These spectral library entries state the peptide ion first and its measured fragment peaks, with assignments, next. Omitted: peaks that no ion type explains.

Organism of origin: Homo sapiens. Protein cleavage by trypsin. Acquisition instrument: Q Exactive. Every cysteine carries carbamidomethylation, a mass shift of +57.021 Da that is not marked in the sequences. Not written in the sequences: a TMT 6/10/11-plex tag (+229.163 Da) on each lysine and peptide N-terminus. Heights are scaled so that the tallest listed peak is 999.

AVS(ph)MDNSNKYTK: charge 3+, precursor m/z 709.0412
(230.171, 191) intact tag
(273.214, 22) a1
(301.209, 50) b1
(376.277, 44) y1
(400.277, 32) b2
(469.299, 38) b3-H3PO4
(477.326, 32) y2
(640.388, 34) y3
(656.888, 205) y7++
(676.381, 999) parent-H3PO4+++
(715.368, 60) b5-H3PO4
(779.918, 54) y9++
(814.435, 54) y10-H3PO4++
(863.966, 57) y11-H3PO4++
P(correct): 99%

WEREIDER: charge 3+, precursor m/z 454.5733
(102.056, 62) imm E
(112.088, 54) imm R-NH3
(158.093, 35) y1-NH3
(175.120, 253) y1
(230.171, 126) intact tag
(287.133, 27) y2-NH3
(304.163, 761) y2
(351.202, 79) b3++
(409.209, 40) y6++
(415.723, 54) b4++
(416.254, 62) b1
(419.190, 67) y3
(472.265, 51) b5++
(529.779, 999) b6++
(545.294, 73) b2
(684.365, 63) b3-NH3
(813.414, 54) b4-NH3
P(correct): 99%

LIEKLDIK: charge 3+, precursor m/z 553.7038
(230.169, 617) intact tag
(315.257, 115) a1
(343.252, 183) b1
(376.273, 206) y1
(471.820, 109) b4++
(489.357, 538) y2
(537.864, 173) y5++
(585.875, 999) b6++
(602.386, 184) y6++
(658.927, 389) y7++
P(correct): 99%

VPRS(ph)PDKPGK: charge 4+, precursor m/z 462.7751
(230.171, 240) intact tag
(265.680, 42) y3++
(291.701, 211) b3++
(301.244, 45) a1
(326.212, 577) b4-H3PO4++
(329.240, 139) b1
(375.200, 346) b4++
(376.276, 53) y1
(432.252, 148) b6-H3PO4++
(438.281, 999) parent-H3PO4++++
(438.531, 705) parent-H3PO4++++ isotope
(444.310, 572) y4++
(458.272, 56) parent-H2O++++
(458.523, 48) parent-NH3++++
(481.241, 124) b6++
(501.823, 42) y5++
(530.351, 248) y3
(541.342, 45) y6-H2O++
(550.350, 865) y6++
(570.348, 36) int. PDK
(584.862, 56) y7-H3PO4++
P(correct): 99%